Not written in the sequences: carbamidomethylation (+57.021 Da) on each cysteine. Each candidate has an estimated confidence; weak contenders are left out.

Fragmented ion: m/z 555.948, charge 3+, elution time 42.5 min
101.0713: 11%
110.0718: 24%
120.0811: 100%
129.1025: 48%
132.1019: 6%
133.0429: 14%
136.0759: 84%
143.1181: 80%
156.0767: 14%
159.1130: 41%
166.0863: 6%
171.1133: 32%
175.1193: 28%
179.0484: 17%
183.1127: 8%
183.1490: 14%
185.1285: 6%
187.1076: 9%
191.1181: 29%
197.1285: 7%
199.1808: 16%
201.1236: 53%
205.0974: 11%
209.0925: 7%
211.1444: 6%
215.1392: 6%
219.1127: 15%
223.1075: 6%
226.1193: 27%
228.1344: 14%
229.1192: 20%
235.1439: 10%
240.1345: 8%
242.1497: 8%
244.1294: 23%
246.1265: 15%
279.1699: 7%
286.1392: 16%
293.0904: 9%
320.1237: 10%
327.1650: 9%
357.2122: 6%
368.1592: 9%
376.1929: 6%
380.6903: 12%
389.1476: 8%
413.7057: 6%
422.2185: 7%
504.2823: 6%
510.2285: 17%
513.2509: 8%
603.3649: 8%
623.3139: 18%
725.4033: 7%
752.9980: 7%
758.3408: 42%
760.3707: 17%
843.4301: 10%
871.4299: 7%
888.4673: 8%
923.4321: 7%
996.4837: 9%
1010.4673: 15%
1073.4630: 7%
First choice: GLDISGISYHIGYDR (0.99)
Calculated mass: 1664.8158 Da
Cleavages seen: 8 of 14
Fragment annotation:
- immonium H, 110.0718
- immonium Y, 136.0759
- a2, 143.1181
- b2, 171.1133
- y1, 175.1193
- b3, 286.1392
- y6 2+, 380.6903
- y4, 510.2285
- b10-H2O 2+, 513.2509
- y5, 623.3139
- y6, 760.3707
- y7, 923.4321
- y8, 1010.4673

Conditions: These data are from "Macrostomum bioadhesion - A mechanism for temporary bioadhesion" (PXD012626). Sample: Macrostomum lignano. The sample: strain: DV1. Peptides were produced with trypsin as the protease. Run on Q Exactive, fragmented with HCD.